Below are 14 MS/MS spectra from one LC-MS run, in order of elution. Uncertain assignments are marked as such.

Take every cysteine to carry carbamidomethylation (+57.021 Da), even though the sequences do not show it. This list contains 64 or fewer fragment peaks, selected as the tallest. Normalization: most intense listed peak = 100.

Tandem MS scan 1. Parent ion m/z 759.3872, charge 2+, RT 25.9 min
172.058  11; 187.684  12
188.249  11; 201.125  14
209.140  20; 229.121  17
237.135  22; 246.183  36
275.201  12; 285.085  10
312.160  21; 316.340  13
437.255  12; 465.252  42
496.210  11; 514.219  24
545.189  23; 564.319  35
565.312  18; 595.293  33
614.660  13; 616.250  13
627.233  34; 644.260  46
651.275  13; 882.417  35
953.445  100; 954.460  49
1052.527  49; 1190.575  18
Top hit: VEVHVASGASNYQR at M+1
Probability: 85%
Fragment ions:
* 201.125 = a2
* 209.140 = internal VH-CO
* 229.121 = b2
* 237.135 = internal VH
* 437.255 = a4
* 465.252 = b4
* 564.319 = b5
* 595.293 = y11 2+
* 882.417 = y8
* 953.445 = y9
* 1052.527 = y10

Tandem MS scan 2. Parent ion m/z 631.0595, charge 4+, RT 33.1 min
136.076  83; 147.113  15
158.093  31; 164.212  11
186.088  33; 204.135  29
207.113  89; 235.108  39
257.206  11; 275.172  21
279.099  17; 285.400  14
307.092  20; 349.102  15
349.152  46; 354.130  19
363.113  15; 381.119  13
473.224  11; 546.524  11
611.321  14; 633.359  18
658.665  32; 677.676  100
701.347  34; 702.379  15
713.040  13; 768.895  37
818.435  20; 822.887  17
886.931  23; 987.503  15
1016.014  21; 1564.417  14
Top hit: AYNAAGGQH(ox)VDSIGHGTHVSGTIAGK
Probability: 35%
Fragment ions:
* 136.076 = Y immonium
* 147.113 = y1
* 158.093 = internal NA-CO
* 186.088 = internal NA
* 204.135 = y2
* 207.113 = a2
* 235.108 = b2
* 275.172 = y3
* 349.152 = b3
* 611.321 = y13 2+
* 633.359 = y7
* 658.665 = y20 3+
* 677.676 = y21 3+
* 701.347 = y22 3+
* 702.379 = y15-H2O 2+
* 768.895 = y16 2+
* 818.435 = y17 2+
* 987.503 = y20 2+
* 1016.014 = y21 2+

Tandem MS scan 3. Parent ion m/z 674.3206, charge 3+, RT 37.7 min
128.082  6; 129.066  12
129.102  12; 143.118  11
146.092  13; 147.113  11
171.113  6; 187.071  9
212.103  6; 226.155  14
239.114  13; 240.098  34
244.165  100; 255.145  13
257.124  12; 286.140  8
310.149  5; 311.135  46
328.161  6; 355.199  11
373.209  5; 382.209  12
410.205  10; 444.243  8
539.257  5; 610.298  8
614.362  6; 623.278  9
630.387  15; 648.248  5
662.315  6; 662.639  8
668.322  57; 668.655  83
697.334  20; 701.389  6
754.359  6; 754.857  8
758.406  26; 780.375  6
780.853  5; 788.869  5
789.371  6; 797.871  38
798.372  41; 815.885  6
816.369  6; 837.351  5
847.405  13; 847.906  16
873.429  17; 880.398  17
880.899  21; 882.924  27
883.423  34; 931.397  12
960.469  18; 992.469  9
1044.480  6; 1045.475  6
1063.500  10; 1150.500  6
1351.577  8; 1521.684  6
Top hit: not identified

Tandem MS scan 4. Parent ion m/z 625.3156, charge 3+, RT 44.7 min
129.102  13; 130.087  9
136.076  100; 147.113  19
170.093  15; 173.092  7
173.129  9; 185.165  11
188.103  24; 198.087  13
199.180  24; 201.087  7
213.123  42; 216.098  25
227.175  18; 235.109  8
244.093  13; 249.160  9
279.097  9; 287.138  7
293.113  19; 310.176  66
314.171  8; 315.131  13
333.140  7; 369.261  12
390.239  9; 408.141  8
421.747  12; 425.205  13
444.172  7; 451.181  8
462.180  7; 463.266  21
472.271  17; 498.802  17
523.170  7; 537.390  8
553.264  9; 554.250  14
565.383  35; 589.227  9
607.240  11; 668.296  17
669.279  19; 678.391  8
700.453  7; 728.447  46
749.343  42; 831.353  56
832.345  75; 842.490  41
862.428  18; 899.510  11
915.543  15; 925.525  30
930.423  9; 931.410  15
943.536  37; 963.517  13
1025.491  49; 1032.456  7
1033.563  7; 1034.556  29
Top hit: VLRPVYNTVYDEN(deam)YK
Probability: 99%
Fragment ions:
* 129.102 = y1-H2O
* 130.087 = y1-NH3
* 136.076 = Y immonium
* 147.113 = y1
* 185.165 = a2
* 188.103 = internal NT-CO
* 198.087 = internal NT-H2O
* 216.098 = internal NT
* 279.097 = internal YD
* 310.176 = y2
* 369.261 = b3
* 408.141 = internal YDE
* 421.747 = b7 2+
* 425.205 = y3
* 463.266 = b8-H2O 2+
* 472.271 = b8 2+
* 523.170 = internal YDEN(deam)
* 537.390 = a5
* 554.250 = y4
* 565.383 = b5
* 669.279 = y5
* 700.453 = a6
* 728.447 = b6
* 832.345 = y6
* 842.490 = b7
* 915.543 = a8
* 925.525 = b8-H2O
* 931.410 = y7
* 943.536 = b8
* 1032.456 = y8

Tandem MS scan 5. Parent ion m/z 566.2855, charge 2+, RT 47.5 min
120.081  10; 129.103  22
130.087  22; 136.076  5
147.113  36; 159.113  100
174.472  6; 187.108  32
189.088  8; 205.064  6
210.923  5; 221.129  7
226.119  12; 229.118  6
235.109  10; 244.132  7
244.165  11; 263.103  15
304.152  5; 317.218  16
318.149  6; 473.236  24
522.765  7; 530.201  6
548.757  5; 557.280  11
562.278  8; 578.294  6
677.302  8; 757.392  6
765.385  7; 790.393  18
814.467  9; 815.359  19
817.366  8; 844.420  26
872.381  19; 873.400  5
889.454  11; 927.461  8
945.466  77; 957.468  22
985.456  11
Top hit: SVTSGFVDGIK, carrying a sodium ion in place of a proton (+21.982 Da) at an undetermined site
Probability: 90%
Fragment ions:
* 120.081 = F immonium
* 129.103 = y1-H2O
* 130.087 = y1-NH3
* 147.113 = y1
* 159.113 = a2
* 187.108 = b2
* 189.088 = internal TS
* 317.218 = y3
* 473.236 = y9 2+
* 522.765 = y10 2+
* 557.280 = precursor-H2O 2+
* 757.392 = y7
* 815.359 = b8
* 844.420 = y8
* 872.381 = b9
* 927.461 = y9-H2O
* 945.466 = y9
* 957.468 = a10
* 985.456 = b10

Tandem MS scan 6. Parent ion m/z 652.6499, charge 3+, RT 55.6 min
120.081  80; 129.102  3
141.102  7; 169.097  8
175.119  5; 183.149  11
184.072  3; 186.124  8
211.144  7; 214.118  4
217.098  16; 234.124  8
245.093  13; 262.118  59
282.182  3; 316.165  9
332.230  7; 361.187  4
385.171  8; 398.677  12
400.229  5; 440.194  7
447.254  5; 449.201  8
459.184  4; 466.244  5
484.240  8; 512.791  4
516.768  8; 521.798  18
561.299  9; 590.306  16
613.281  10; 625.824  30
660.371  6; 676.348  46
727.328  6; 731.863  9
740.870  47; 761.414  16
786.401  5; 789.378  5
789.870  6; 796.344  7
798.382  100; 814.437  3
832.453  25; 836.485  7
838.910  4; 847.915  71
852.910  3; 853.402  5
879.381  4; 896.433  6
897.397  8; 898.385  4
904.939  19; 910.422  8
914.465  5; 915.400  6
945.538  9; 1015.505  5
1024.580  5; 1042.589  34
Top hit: FNVDETAFTGAW(kyn)GRPQR
Probability: 85%
Fragment ions:
* 120.081 = F immonium
* 175.119 = y1
* 186.124 = internal NV-CO
* 214.118 = internal NV
* 234.124 = a2
* 245.093 = b2-NH3
* 262.118 = b2
* 361.187 = b3
* 400.229 = y3
* 449.201 = internal ETAF
* 459.184 = b4-NH3
* 466.244 = y8 2+
* 516.768 = y9 2+
* 590.306 = y10 2+
* 625.824 = y11 2+
* 676.348 = y12 2+
* 731.863 = y13-H2O 2+
* 740.870 = y13 2+
* 786.401 = y6-NH3
* 789.378 = y14-H2O 2+
* 789.870 = y14-NH3 2+
* 798.382 = y14 2+
* 838.910 = y15-H2O 2+
* 847.915 = y15 2+
* 896.433 = y16-NH3 2+
* 904.939 = y16 2+
* 914.465 = y8-NH3
* 1015.505 = y9-NH3

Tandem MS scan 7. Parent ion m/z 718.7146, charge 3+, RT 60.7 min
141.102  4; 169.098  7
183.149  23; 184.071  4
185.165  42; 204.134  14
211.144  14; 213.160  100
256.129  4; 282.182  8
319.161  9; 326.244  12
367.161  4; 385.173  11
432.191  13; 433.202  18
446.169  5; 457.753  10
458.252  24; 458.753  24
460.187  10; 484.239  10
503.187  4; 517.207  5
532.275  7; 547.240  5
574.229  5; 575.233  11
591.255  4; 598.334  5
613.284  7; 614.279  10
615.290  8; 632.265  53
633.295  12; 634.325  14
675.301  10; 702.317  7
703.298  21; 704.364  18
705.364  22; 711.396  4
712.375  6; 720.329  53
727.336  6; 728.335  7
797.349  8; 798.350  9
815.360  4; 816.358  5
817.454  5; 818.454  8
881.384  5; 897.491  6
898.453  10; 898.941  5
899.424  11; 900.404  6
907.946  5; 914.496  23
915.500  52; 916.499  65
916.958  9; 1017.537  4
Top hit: VLIPASEVENSTPLATVNN(deam)GK
Probability: 90%
Fragment ions:
* 185.165 = a2
* 204.134 = y2
* 213.160 = b2
* 256.129 = internal PAS
* 282.182 = internal IPA
* 319.161 = y3
* 326.244 = b3
* 385.173 = internal PASE
* 433.202 = y4
* 457.753 = y9 2+
* 484.239 = internal PASEV
* 532.275 = y5
* 613.284 = internal PASEVE
* 704.364 = y7
* 817.454 = y8
* 914.496 = y9

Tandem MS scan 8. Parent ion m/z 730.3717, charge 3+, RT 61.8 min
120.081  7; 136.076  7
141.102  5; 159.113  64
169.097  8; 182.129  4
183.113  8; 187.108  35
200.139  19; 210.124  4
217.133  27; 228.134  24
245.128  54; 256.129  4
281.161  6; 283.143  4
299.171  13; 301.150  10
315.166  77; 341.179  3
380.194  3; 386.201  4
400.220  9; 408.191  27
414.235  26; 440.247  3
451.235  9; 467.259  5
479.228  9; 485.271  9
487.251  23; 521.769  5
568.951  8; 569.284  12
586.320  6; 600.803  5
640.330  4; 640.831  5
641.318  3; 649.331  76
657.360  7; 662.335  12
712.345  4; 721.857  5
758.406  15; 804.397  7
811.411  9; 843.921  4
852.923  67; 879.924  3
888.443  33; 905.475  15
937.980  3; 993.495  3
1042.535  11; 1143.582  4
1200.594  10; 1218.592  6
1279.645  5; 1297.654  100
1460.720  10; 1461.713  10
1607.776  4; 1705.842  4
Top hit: SVQVAPFYPGTHFTAVSVN(-nh3)GK
Probability: 75%
Fragment ions:
* 120.081 = F immonium
* 136.076 = Y immonium
* 159.113 = a2
* 169.097 = b2-H2O
* 187.108 = b2
* 200.139 = internal VQ-CO
* 217.133 = internal PF-CO
* 228.134 = internal VQ
* 245.128 = internal PF
* 256.129 = internal PGT
* 299.171 = internal QVA
* 301.150 = y3
* 315.166 = b3
* 400.220 = y4
* 408.191 = internal PFY
* 414.235 = b4
* 467.259 = b5-H2O
* 479.228 = internal APFY
* 485.271 = b5
* 487.251 = y5
* 521.769 = y10 2+
* 586.320 = y6
* 600.803 = y12 2+
* 640.330 = y7-NH3
* 649.331 = y13 2+
* 657.360 = y7
* 721.857 = y14-H2O 2+
* 758.406 = y8
* 804.397 = y15 2+
* 843.921 = y16-H2O 2+
* 852.923 = y16 2+
* 879.924 = y17-NH3 2+
* 888.443 = y17 2+
* 905.475 = y9
* 937.980 = y18 2+
* 993.495 = b19 2+
* 1042.535 = y10
* 1143.582 = y11
* 1200.594 = y12
* 1279.645 = y13-H2O
* 1297.654 = y13
* 1460.720 = y14
* 1461.713 = y14 isotope
* 1607.776 = y15

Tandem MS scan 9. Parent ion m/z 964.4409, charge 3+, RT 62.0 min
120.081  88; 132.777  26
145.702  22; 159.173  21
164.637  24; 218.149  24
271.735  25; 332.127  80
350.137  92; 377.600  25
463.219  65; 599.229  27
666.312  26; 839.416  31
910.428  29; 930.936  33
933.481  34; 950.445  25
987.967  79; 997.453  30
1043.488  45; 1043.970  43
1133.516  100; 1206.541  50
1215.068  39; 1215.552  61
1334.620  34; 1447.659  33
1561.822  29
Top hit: DSFLYYQNGQDILEAHSASGSSW(ox)TAK
Probability: 35%
Fragment ions:
* 120.081 = F immonium
* 218.149 = y2
* 332.127 = b3-H2O
* 350.137 = b3
* 463.219 = b4
* 910.428 = y9
* 930.936 = y18 2+
* 987.967 = y19 2+
* 997.453 = y10
* 1043.488 = y20-NH3 2+
* 1133.516 = y21 2+
* 1206.541 = y22-NH3 2+
* 1215.068 = y22 2+
* 1334.620 = y13
* 1447.659 = y14

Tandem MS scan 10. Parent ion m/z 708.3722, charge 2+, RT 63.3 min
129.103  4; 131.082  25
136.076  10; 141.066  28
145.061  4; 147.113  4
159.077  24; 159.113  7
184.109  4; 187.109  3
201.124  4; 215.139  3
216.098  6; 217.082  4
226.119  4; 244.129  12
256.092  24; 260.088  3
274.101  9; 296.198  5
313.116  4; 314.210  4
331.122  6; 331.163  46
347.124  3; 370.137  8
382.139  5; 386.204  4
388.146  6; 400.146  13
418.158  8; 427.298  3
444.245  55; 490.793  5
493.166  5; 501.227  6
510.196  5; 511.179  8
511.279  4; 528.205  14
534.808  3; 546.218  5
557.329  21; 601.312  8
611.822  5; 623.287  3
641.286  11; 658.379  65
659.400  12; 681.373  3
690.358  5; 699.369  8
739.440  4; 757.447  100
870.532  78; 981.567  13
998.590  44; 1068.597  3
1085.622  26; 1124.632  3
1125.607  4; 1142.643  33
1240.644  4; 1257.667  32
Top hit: GTDGSQIVTILSN(-nh3)K
Probability: 75%
Fragment ions:
* 129.103 = y1-H2O
* 131.082 = a2
* 141.066 = b2-H2O
* 145.061 = internal GS
* 147.113 = y1
* 159.077 = b2
* 201.124 = internal VT
* 215.139 = internal TI
* 216.098 = internal SQ
* 217.082 = internal TD
* 226.119 = y2-H2O
* 244.129 = y2
* 256.092 = b3-H2O
* 260.088 = internal DGS
* 274.101 = b3
* 296.198 = internal IVT-H2O
* 313.116 = b4-H2O
* 314.210 = internal IVT
* 331.122 = b4
* 331.163 = y3
* 386.204 = internal GSQI
* 388.146 = internal DGSQ
* 400.146 = b5-H2O
* 418.158 = b5
* 444.245 = y4
* 490.793 = y9-H2O 2+
* 528.205 = b6-H2O
* 534.808 = y10-NH3 2+
* 546.218 = b6
* 557.329 = y5
* 641.286 = b7-H2O
* 658.379 = y6
* 699.369 = precursor-H2O 2+
* 739.440 = y7-H2O
* 757.447 = y7
* 870.532 = y8
* 981.567 = y9-NH3
* 998.590 = y9
* 1068.597 = y10-NH3
* 1085.622 = y10
* 1124.632 = y11-H2O
* 1125.607 = y11-NH3
* 1142.643 = y11
* 1240.644 = y12-NH3
* 1257.667 = y12

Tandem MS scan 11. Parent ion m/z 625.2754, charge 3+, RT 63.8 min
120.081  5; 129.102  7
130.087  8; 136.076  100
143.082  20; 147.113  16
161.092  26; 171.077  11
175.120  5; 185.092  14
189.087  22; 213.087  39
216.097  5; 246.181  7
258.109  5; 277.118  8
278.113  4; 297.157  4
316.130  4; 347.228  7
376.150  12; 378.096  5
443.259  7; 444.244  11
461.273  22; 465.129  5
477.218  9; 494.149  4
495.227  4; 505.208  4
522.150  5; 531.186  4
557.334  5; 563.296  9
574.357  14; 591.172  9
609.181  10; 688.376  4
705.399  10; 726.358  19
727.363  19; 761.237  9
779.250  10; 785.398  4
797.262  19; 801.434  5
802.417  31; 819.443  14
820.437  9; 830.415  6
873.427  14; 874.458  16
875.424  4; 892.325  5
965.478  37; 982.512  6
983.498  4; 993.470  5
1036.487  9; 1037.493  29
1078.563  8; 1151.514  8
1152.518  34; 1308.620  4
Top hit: STSGS(-h2o)M(ox)DDLYNMINTVK
Probability: 40%
Other candidates: STS(-h2o)GSM(ox)DDLYNMINTVK (confidence 30%)
Positional isomers that this scan does not fully resolve.
Fragment ions, taking the likeliest candidate:
* 129.102 = y1-H2O
* 130.087 = y1-NH3
* 136.076 = Y immonium
* 147.113 = y1
* 161.092 = a2
* 171.077 = b2-H2O
* 189.087 = b2
* 216.097 = internal NT
* 246.181 = y2
* 258.109 = b3-H2O
* 278.113 = internal YN
* 347.228 = y3
* 378.096 = internal M(ox)DD
* 443.259 = y4-H2O
* 444.244 = y4-NH3
* 461.273 = y4
* 531.186 = b6-H2O
* 557.334 = y5-NH3
* 574.357 = y5
* 688.376 = y6-NH3
* 705.399 = y6
* 761.237 = b8-H2O
* 779.250 = b8
* 801.434 = y7-H2O
* 802.417 = y7-NH3
* 819.443 = y7
* 892.325 = b9
* 965.478 = y8-NH3
* 982.512 = y8
* 1078.563 = y9-NH3
* 1308.620 = y11-NH3

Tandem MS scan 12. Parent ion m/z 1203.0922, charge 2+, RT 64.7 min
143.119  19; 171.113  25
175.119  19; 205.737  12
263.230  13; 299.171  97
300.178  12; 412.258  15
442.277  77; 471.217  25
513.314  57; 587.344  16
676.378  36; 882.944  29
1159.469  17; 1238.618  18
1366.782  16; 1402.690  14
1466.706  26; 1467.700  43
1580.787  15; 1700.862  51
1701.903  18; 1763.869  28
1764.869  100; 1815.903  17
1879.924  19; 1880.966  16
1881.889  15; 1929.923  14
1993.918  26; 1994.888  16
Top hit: GIQINDPSIN(deam)DDSVM(ox)IYAPAVR
Probability: 55%
Other candidates: GIQINDPSINDDSVM(ox)IYAPAVR at M+1 (confidence 20%); GIQIN(deam)DPSINDDSVM(ox)IYAPAVR (confidence 15%)
Deamidation and a 13C precursor both add about 1 Da.
Fragment ions, taking the likeliest candidate:
* 143.119 = a2
* 171.113 = b2
* 175.119 = y1
* 299.171 = b3
* 412.258 = b4
* 442.277 = y4
* 471.217 = internal QIND
* 513.314 = y5
* 676.378 = y6
* 1467.700 = y13
* 1580.787 = y14
* 1764.869 = y16
* 1929.923 = y18-CH4SO
* 1993.918 = y18

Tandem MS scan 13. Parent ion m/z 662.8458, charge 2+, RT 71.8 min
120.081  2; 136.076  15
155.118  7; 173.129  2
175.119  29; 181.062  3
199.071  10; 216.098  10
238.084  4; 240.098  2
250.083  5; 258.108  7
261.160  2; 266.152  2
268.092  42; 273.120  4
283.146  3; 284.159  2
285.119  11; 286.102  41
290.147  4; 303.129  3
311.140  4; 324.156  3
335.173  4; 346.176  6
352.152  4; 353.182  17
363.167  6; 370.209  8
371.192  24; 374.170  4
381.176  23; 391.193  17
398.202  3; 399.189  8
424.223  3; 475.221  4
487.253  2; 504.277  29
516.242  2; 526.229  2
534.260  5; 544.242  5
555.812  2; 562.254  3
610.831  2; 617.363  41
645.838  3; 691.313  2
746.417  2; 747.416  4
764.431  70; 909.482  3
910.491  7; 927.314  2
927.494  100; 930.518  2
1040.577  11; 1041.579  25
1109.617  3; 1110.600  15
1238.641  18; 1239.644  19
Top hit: SQS(-h2o)IYFLLTDR
Probability: 65%
Other candidates: QSS(-h2o)IYFLLTDR (confidence 20%)
These differ by one swap of neighbours.
Fragment ions, taking the likeliest candidate:
* 120.081 = F immonium
* 136.076 = Y immonium
* 175.119 = y1
* 199.071 = b2-NH3
* 216.098 = b2
* 261.160 = internal FL
* 268.092 = b3-NH3
* 273.120 = y2-NH3
* 283.146 = internal YF-CO
* 285.119 = b3
* 290.147 = y2
* 311.140 = internal YF
* 346.176 = internal S(-h2o)IY
* 370.209 = a4
* 374.170 = y3-NH3
* 381.176 = b4-NH3
* 391.193 = y3
* 398.202 = b4
* 424.223 = internal IYF
* 487.253 = y4-NH3
* 504.277 = y4
* 544.242 = b5-NH3
* 617.363 = y5
* 691.313 = b6-NH3
* 746.417 = y6-H2O
* 764.431 = y6
* 909.482 = y7-H2O
* 927.494 = y7
* 1040.577 = y8

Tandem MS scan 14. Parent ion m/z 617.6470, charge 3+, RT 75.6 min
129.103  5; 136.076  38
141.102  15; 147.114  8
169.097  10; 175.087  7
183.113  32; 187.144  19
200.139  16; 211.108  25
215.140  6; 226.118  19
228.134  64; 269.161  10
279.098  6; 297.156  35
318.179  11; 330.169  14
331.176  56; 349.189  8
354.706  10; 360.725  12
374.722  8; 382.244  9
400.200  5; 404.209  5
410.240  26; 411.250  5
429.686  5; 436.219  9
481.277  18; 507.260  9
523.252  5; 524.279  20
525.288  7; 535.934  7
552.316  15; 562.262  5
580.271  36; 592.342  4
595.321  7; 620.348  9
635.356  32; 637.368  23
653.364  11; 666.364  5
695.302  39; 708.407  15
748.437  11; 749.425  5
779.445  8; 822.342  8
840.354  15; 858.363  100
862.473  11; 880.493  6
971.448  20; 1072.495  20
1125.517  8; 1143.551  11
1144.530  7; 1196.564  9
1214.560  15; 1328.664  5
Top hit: LNPAGAIAATIYDGSSW(ox)K
Probability: 90%
Fragment ions:
* 129.103 = y1-H2O
* 136.076 = Y immonium
* 141.102 = internal PA-CO
* 147.114 = y1
* 169.097 = internal PA
* 187.144 = internal TI-CO
* 200.139 = a2
* 211.108 = b2-NH3
* 215.140 = internal TI
* 226.118 = internal PAG
* 228.134 = b2
* 279.098 = internal YD
* 297.156 = internal PAGA
* 331.176 = y2-H2O
* 349.189 = y2
* 410.240 = internal PAGAI
* 429.686 = y7 2+
* 436.219 = y3
* 481.277 = internal PAGAIA
* 507.260 = b6-NH3
* 523.252 = y4
* 524.279 = b6
* 562.262 = y5-H2O
* 580.271 = y5
* 620.348 = b7-NH3
* 637.368 = b7
* 695.302 = y6
* 708.407 = b8
* 779.445 = b9
* 840.354 = y7-H2O
* 858.363 = y7
* 862.473 = b10-H2O
* 880.493 = b10
* 971.448 = y8
* 1072.495 = y9
* 1125.517 = y10-H2O
* 1143.551 = y10
* 1196.564 = y11-H2O
* 1214.560 = y11
* 1328.664 = b14

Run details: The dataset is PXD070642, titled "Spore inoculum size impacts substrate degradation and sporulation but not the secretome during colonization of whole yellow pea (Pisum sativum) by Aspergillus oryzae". Organisms in this study: Lathyrus oleraceus and Aspergillus oryzae RIB40. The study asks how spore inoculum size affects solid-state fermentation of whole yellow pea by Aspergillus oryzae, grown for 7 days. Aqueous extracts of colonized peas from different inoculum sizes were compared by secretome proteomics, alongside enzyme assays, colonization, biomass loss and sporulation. Sample conditions: material: aqueous extract of colonized pea; time: 7 days; medium: whole yellow pea (solid-state fermentation). Cleavage enzyme: trypsin. Instrument = Orbitrap Exploris 480.